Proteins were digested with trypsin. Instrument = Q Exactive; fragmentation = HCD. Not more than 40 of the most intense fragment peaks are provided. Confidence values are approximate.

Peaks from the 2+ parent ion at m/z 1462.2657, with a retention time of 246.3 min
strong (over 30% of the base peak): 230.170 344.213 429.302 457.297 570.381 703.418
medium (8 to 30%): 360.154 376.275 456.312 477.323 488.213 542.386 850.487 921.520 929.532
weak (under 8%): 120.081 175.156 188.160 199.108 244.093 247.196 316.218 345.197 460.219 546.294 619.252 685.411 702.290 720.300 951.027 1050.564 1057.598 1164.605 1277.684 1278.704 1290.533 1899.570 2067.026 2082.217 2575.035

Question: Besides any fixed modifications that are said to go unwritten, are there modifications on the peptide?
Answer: Yes, namely a TMT 6/10/11-plex tag on the N-terminus and a TMT 6/10/11-plex tag on K21.

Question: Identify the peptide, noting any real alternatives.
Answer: (+229.16)-NIIPFDQMTIEDLNEAFPETK(+229.16)
Match confidence: secure, 99%

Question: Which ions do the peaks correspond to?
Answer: 120.081 -> immonium F, 230.170 -> tag ion, 244.093 -> DQ internal, 316.218 -> a1, 344.213 -> b1, 360.154 -> PFD internal, 376.275 -> y1, 429.302 -> a2, 457.297 -> b2, 477.323 -> y2, 488.213 -> PFDQ internal, 542.386 -> a3, 570.381 -> b3, 619.252 -> PFDQM internal, 685.411 -> y4-H2O, 703.418 -> y4, 720.300 -> PFDQMT internal, 850.487 -> y5, 921.520 -> y6, 929.532 -> b6, 1050.564 -> y7, 1164.605 -> y8, 1277.684 -> y9